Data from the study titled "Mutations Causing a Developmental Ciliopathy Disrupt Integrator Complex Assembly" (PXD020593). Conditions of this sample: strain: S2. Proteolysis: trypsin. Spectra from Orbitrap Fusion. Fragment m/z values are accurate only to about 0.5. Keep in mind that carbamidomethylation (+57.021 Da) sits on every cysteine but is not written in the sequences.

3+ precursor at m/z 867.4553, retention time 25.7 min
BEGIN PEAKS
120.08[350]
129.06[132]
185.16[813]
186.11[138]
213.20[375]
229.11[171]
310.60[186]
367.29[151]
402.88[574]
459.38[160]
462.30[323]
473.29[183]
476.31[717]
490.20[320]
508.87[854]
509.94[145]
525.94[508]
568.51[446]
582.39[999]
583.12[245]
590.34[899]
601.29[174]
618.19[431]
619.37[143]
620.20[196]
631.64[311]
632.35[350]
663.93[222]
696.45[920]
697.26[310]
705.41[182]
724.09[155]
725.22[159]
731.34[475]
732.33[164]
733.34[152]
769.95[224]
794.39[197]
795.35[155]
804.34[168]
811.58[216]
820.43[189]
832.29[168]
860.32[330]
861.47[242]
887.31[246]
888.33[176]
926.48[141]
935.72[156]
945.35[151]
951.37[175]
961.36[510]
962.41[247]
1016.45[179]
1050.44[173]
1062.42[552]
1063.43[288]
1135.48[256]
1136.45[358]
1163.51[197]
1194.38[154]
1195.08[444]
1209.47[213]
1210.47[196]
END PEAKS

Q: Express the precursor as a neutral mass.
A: That works out to 2599.344 Da: (m/z − 1.00728) × 3.

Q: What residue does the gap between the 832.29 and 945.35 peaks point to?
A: A gap of 113.06 fits leucine or isoleucine (L/I), residue mass 113.08.

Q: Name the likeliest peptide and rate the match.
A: LVPNRHDIAFVEFTTELQSNAAK [0.99]

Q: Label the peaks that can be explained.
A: imm F = 120.08; y1-H2O = 129.06; a2 = 185.16; b2 = 213.20; b8++ = 473.29; y5 = 490.20; b9++ = 508.87; b10++ = 582.39; y6 = 618.19; y6 iso1 = 619.37; b11++ = 632.35; b12++ = 696.45; y7 = 731.34; y7 iso1 = 732.33; b13++ = 769.95; a7 = 804.34; b14++ = 820.43; b7 = 832.29; y8 = 860.32; b16-H2O++ = 926.48; b16++ = 935.72; b8 = 945.35; y9 = 961.36; y9 iso1 = 962.41; b9 = 1016.45; y10 = 1062.42; y10 iso1 = 1063.43; b10 = 1163.51; y21++ = 1195.08; y11 = 1209.47; y11 iso1 = 1210.47

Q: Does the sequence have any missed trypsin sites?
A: The sequence shows 1: after R5.

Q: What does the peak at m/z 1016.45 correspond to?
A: The ion b9 gives the peak at m/z 1016.45; it corresponds to the first 9 residues (LVPNRHDIA), charge 1+.

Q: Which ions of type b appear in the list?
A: b2, b7, b8, b9, b10, b11, b12, b13, b14 and b16.